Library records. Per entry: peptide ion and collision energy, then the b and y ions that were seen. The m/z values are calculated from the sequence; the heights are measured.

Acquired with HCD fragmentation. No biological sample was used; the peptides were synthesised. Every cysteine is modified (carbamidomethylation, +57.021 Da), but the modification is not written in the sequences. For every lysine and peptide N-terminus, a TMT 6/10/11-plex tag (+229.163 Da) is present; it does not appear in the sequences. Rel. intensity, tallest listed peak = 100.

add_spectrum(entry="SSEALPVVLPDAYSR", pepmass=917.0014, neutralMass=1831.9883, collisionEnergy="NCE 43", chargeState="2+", mz=[175.119, 262.151, 317.202, 404.234, 425.214, 496.251, 533.277, 604.314, 611.278, 708.331, 717.398, 814.451, 821.415, 913.519, 920.484, 1012.588, 1019.552, 1116.605, 1229.689, 1300.726, 1429.769, 1516.801, 1658.884], intensity=[28, 7, 21, 16, 7, 99, 100, 95, 3, 17, 63, 7, 7, 16, 6, 6, 2, 28, 5, 6, 2, 2, 1], annotation=["y1", "y2", "b1", "b2", "y3", "y4", "b3", "b4", "y5", "y6", "b5", "b6", "y7", "b7", "y8", "b8", "y9", "y10", "y11", "y12", "y13", "y14", "b14"])

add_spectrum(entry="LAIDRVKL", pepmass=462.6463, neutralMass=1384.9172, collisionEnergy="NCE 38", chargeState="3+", mz=[132.102, 343.254, 372.768, 399.755, 414.291, 430.282, 449.290, 486.824, 489.360, 522.342, 527.375, 588.428, 642.402, 897.572, 1043.677], intensity=[9, 34, 100, 34, 78, 8, 5, 5, 77, 41, 44, 38, 58, 3, 2], annotation=["y1", "b1", "y4++", "b5++", "b2", "y5++", "b6++", "y6++", "y2", "y7++", "b3", "y3", "b4", "b6", "y7"])

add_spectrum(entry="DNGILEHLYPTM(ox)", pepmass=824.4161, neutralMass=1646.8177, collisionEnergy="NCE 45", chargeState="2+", mz=[166.053, 267.101, 345.197, 364.154, 459.240, 504.769, 516.262, 527.217, 629.346, 742.430, 871.472, 1008.531], intensity=[30, 45, 24, 20, 18, 13, 79, 2, 100, 63, 72, 4], annotation=["y1", "y2", "b1", "y3", "b2", "b7++", "b3", "y4", "b4", "b5", "b6", "b7"])

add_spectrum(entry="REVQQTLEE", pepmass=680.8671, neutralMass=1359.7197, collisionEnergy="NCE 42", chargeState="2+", mz=[148.060, 277.103, 371.724, 386.271, 435.753, 486.277, 515.314, 542.819, 607.341, 614.382, 742.441, 870.500, 971.547, 1084.631], intensity=[18, 8, 39, 16, 100, 77, 18, 23, 18, 17, 37, 17, 21, 3], annotation=["y1", "y2", "b4++", "b1", "b5++", "b6++", "b2", "b7++", "b8++", "b3", "b4", "b5", "b6", "b7"])

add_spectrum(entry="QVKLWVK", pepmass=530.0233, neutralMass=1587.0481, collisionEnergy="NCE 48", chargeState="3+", mz=[358.229, 376.276, 407.781, 457.297, 464.323, 475.344, 557.363, 566.386, 606.897, 615.921, 661.423, 774.508, 814.555], intensity=[100, 75, 37, 36, 24, 44, 10, 5, 2, 8, 31, 17, 4], annotation=["b1", "y1", "b3++", "b2", "b4++", "y2", "b5++", "y5++", "b6++", "y6++", "y3", "y4", "b3"])

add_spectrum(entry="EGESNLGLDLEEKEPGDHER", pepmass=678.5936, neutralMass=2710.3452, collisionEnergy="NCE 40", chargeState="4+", mz=[175.119, 304.162, 355.664, 359.213, 416.234, 441.220, 545.277, 556.247, 598.815, 613.269, 632.309, 663.336, 710.322, 727.857, 746.352, 784.399, 803.404, 839.364, 841.913, 859.436, 898.455, 916.457, 926.966, 983.508, 1001.523, 1029.541, 1144.568], intensity=[22, 3, 6, 10, 11, 60, 36, 2, 10, 5, 27, 11, 38, 11, 100, 19, 1, 4, 19, 11, 6, 28, 14, 1, 1, 1, 10], annotation=["y1", "y2", "y6++", "b1", "b2", "y3", "b3", "y4", "y8++", "y5", "b4", "y9++", "y6", "y10++", "b5", "y11++", "b18+++", "y7", "y12++", "b6", "y13++", "b7", "y14++", "y15++", "b14++", "b8", "b9"])

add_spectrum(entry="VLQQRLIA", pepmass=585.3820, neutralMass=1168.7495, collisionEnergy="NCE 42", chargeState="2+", mz=[203.139, 329.239, 427.774, 442.323, 472.324, 484.316, 540.858, 570.381, 600.383, 698.440, 728.441, 841.525], intensity=[13, 82, 100, 90, 11, 21, 10, 95, 10, 32, 15, 51], annotation=["y2", "b1", "b5++", "b2", "y4", "b6++", "b7++", "b3", "y5", "b4", "y6", "y7"])

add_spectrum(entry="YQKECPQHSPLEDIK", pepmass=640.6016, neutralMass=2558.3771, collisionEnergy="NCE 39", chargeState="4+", mz=[376.276, 393.234, 439.779, 472.287, 489.360, 504.300, 510.603, 515.803, 521.292, 539.613, 571.964, 584.315, 604.387, 632.842, 691.016, 696.871, 733.429, 765.400, 808.916, 846.513, 943.566, 1007.593, 1030.598, 1167.623, 1392.768], intensity=[56, 8, 19, 6, 62, 48, 6, 1, 5, 14, 7, 88, 39, 12, 1, 100, 41, 11, 5, 16, 25, 4, 4, 2, 2], annotation=["y1", "b1", "b3++", "y6++", "y2", "b4++", "b8+++", "y7++", "b2", "b9+++", "b10+++", "b5++", "y3", "b6++", "b13+++", "b7++", "y4", "b8++", "b9++", "y5", "y6", "b4", "y7", "b5", "y10"])

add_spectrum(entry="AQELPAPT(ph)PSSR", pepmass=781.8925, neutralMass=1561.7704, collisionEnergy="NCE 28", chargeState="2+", mz=[175.119, 262.151, 301.207, 429.266, 446.236, 558.308, 671.393, 768.445, 839.482, 892.392, 1005.477, 1117.549], intensity=[9, 4, 6, 6, 100, 19, 36, 3, 26, 6, 2, 2], annotation=["y1", "y2", "b1", "b2", "y4", "b3", "b4", "b5", "b6", "y8", "y9", "b8"])

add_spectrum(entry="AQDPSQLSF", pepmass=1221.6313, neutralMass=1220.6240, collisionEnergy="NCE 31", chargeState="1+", mz=[301.207, 429.266, 544.293, 641.346, 678.346, 728.378, 856.436, 969.520, 1056.552], intensity=[7, 11, 100, 2, 3, 7, 23, 15, 7], annotation=["b1", "b2", "b3", "b4", "y6", "b5", "b6", "b7", "b8"])

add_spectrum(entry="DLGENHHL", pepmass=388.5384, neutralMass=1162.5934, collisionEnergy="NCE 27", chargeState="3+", mz=[132.102, 203.614, 260.635, 269.161, 325.156, 345.197, 353.667, 406.220, 410.209, 448.227, 458.281, 515.303, 516.757, 520.263, 644.345, 649.305, 706.327, 758.388, 895.447], intensity=[21, 4, 12, 32, 5, 100, 5, 12, 3, 6, 49, 73, 6, 17, 22, 4, 7, 11, 13], annotation=["y1", "y3++", "y4++", "y2", "y5++", "b1", "y6++", "y3", "y7++", "b6++", "b2", "b3", "b7++", "y4", "b4", "y5", "y6", "b5", "b6"])

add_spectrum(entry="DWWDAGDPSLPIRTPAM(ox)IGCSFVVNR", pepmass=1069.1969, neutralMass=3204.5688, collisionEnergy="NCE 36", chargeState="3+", mz=[175.119, 289.162, 345.197, 388.230, 487.299, 531.276, 634.367, 717.356, 721.399, 832.383, 869.941, 903.420, 938.451, 960.441, 1004.510, 1051.535, 1066.061, 1075.468, 1134.570, 1187.604, 1259.553, 1366.661, 1372.637], intensity=[13, 2, 30, 2, 2, 17, 2, 10, 3, 37, 3, 7, 5, 5, 5, 5, 32, 100, 3, 3, 3, 2, 5], annotation=["y1", "y2", "b1", "y3", "y4", "b2", "y5", "b3", "y6", "b4", "b13++", "b5", "y8", "b6", "b16++", "y9", "y19++", "b7", "b18++", "y22++", "b9", "y12", "b10"])

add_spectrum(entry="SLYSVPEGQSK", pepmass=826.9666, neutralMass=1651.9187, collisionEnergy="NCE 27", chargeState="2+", mz=[317.202, 376.276, 430.286, 437.745, 463.308, 591.366, 593.350, 648.388, 680.382, 777.430, 779.450, 874.483, 973.552, 1005.545, 1060.584, 1190.625, 1223.647, 1277.657, 1336.731], intensity=[11, 6, 16, 1, 8, 1, 19, 13, 25, 3, 65, 100, 8, 8, 13, 3, 9, 2, 4], annotation=["b1", "y1", "b2", "y6++", "y2", "y3", "b3", "y4", "b4", "y5", "b5", "y6", "y7", "b7", "y8", "b9", "y9", "b10", "y10"])